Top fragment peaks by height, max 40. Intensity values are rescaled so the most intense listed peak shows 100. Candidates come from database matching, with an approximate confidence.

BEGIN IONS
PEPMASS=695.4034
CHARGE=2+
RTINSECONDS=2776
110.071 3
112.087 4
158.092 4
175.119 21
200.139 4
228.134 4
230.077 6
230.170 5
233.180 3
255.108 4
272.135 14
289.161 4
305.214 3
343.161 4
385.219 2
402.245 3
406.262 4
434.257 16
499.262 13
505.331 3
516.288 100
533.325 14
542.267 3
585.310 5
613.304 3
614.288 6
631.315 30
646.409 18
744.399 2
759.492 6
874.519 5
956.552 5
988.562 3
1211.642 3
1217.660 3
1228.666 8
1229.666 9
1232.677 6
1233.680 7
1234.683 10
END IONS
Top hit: (tmtpro)-EVLIN(deam)NINR, 99%
Modified residues: a TMTpro tag on the N-terminus and deamidation on N5 | Theoretical neutral mass: 1388.7948 Da | Matched intensity: 81% | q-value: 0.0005 | Taxon: Homo sapiens | Measured neutral mass: 1388.792 Da
Marked peaks:
- y1, 175.12
- y2, 289.16
- y3, 402.25
- y4, 516.29
- y5, 631.32
- y6, 744.40
- y8, 956.55
- b1, 434.26
- b2, 533.33
- b3, 646.41
- b4, 759.49
- b5, 874.52
- b6, 988.56
- y1-NH3, 158.09
- y2-NH3, 272.14
- y3-NH3, 385.22
- y4-NH3, 499.26
- y5-NH3, 614.29
- a1, 406.26
- a2, 505.33
- internal-NI-CO, 200.14
- internal-NI, 228.13
- internal-N(deam)N, 230.08
- internal-IN(deam)N, 343.16
- immonium R-NH3, 112.09
- tag ion, 305.21

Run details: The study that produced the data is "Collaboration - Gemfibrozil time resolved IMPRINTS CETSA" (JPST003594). The sample was sourced from Homo sapiens. Sample details: strain: PC3; fraction: 5. Protease: trypsin. The mass spectrometer used was Q Exactive, with HCD as the fragmentation method.